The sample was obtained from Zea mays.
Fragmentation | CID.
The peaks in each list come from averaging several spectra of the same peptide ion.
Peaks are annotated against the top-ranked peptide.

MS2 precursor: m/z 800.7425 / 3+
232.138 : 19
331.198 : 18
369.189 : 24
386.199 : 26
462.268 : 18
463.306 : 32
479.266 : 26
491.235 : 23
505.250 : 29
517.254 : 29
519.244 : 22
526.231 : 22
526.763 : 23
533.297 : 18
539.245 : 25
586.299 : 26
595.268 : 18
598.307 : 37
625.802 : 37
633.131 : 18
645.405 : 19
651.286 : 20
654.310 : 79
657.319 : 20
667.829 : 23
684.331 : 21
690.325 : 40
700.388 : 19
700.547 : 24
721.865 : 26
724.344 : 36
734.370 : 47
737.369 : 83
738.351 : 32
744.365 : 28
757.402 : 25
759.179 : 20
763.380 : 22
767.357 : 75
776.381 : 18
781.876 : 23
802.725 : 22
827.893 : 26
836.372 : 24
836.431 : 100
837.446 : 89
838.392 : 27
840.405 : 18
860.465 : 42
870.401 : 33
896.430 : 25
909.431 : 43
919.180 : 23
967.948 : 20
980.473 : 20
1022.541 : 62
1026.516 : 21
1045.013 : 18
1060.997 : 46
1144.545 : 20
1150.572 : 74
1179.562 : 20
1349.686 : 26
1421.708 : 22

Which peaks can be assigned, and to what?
{"y2": 232.138, "y3": 331.198, "y6": 737.369, "y6 2+": 369.189, "y7": 836.431, "y9": 1022.541, "y11": 1150.572, "y13": 1349.686, "y16 2+": 781.876, "b7": 767.357, "b8": 838.392, "b9": 909.431, "b10": 980.473, "b12": 1179.562, "y22-NH3 2+": 1060.997, "y7 isotope": 837.446}

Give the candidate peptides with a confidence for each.
1. VYSFAQAAAAAQAGASVVQMFVGR (confidence 99%)